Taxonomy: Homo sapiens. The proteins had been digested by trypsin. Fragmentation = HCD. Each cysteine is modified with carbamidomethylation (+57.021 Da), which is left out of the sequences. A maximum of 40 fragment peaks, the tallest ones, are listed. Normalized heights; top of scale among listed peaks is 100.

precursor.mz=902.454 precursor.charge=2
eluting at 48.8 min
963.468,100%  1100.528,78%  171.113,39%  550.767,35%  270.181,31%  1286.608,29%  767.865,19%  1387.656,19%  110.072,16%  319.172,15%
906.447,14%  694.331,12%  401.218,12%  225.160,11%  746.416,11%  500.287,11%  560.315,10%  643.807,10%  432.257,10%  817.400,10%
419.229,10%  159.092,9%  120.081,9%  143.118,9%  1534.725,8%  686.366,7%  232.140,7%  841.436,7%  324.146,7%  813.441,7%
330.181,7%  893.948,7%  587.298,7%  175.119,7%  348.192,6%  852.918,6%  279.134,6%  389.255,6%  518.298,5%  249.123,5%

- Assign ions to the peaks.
  - 175.119: y1
- 232.140: y2
- 319.172: y3
- 432.257: y4
- 560.315: y5
- 746.416: y7
- 906.447: y8
- 963.468: y9
- 1100.528: y10
- 550.767: y10(2+)
- 1286.608: y11
- 643.807: y11(2+)
- 1387.656: y12
- 694.331: y12(2+)
- 1534.725: y13
- 767.865: y13(2+)
- 817.400: y14(2+)
- 852.918: y15(2+)
- 171.113: b2
- 270.181: b3
- 518.298: b5
- 841.436: b7
- 500.287: b5-H2O
- 686.366: b6-H2O
- 143.118: a2
- 813.441: a7
- 249.123: int FT
- 324.146: int WH
- 330.181: int VFT-H2O
- 348.192: int VFT
- 419.229: int AVFT
- 110.072: H immonium
- 120.081: F immonium
- 159.092: W immonium

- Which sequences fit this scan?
  VAVFTWHGCSVQLSGR
Match confidence: confident
Lower-ranked matches: none in contention

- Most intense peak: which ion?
  m/z 963.468: y9, the last 9 residues (GCSVQLSGR), charge 1+.

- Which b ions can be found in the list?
  b2, b3, b5 and b7.

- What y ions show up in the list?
  y1, y2, y3, y4, y5, y7, y8, y9, y10, y11, y12, y13, y14 and y15.